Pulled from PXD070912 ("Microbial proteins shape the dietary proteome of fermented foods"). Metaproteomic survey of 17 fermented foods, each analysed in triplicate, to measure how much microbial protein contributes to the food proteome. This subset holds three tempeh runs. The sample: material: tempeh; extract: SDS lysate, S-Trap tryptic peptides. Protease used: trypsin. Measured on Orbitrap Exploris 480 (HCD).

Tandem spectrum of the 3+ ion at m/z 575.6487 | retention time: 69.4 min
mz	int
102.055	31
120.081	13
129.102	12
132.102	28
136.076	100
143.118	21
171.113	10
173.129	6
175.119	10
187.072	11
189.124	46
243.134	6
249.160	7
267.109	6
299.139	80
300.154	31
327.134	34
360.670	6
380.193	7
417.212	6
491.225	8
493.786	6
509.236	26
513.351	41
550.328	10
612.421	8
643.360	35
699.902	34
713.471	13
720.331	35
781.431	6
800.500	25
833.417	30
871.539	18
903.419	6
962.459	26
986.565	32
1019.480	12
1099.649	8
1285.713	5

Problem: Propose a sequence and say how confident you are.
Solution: YYIGEIDASTVPLKR [0.99]

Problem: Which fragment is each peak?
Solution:
175.119	y1
513.351	y4
612.421	y5
713.471	y6
800.500	y7
871.539	y8
986.565	y9
493.786	y9^2
1099.649	y10
550.328	y10^2
1285.713	y12
643.360	y12^2
699.902	y13^2
781.431	y14^2
327.134	b2
299.139	a2
143.118	internal IG-CO
171.113	internal IG
187.072	internal GE
243.134	internal EI
300.154	internal IGE
102.055	Imm-E
136.076	Imm-Y

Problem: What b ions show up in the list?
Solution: b2.

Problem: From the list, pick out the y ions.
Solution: y1, y4, y5, y6, y7, y8, y9, y10, y12, y13 and y14.

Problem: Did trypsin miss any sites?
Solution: Cleavage did not occur after K14; the total is 1.

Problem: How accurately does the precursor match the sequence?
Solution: The m/z should be 575.6454 in theory, so the error is +5.7 ppm.